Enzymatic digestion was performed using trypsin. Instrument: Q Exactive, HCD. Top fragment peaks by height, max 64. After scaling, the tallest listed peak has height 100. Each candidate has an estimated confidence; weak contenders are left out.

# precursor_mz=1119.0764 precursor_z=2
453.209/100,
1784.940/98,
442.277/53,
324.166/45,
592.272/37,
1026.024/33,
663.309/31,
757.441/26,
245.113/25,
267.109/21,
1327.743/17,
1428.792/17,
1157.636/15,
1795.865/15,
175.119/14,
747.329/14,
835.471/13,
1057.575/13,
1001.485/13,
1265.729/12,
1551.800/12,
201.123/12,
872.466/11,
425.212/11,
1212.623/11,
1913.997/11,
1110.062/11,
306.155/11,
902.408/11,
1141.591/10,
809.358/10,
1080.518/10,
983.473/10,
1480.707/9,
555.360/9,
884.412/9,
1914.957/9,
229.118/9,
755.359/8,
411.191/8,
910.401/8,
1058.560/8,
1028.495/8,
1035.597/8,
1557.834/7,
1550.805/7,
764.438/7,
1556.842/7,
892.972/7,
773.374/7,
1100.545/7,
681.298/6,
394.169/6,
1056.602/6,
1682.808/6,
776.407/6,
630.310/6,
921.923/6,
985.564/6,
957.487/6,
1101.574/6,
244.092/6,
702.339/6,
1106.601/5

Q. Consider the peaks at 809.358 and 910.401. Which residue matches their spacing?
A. Peak-to-peak difference 101.043; matches threonine (T), residue mass 101.048.

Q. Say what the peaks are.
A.
175.119	y1
442.277	y4
555.360	y5
757.441	y7
872.466	y8
985.564	y9
1056.602	y10
1157.636	y11
1327.743	y13
1428.792	y14
1556.842	y15
1784.940	y17
892.972	y17^2+
1913.997	y18
957.487	y18^2+
1026.024	y19^2+
324.166	b3
453.209	b4
681.298	b6
809.358	b7
910.401	b8
1080.518	b10
1480.707	b14
1682.808	b16
1795.865	b17
306.155	b3-18
425.212	a4
1110.062	p-18^2+
201.123	int(ID-28)
229.118	int(ID)
267.109	int(HE)
1557.834	y15 isotope

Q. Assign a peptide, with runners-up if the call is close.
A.
1. SVHEPMQTGITAIDAMIPIGR (very high, 99%)

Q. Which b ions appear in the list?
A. b3, b4, b6, b7, b8, b10, b14, b16 and b17.

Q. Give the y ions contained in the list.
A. y1, y4, y5, y7, y8, y9, y10, y11, y13, y14, y15, y17, y18 and y19.

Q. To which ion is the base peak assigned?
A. For m/z 453.209, the assignment is b4: the first 4 residues (SVHE), charge 1+.

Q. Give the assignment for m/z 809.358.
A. m/z 809.358 is due to b7, that is, the first 7 residues (SVHEPMQ), charge 1+.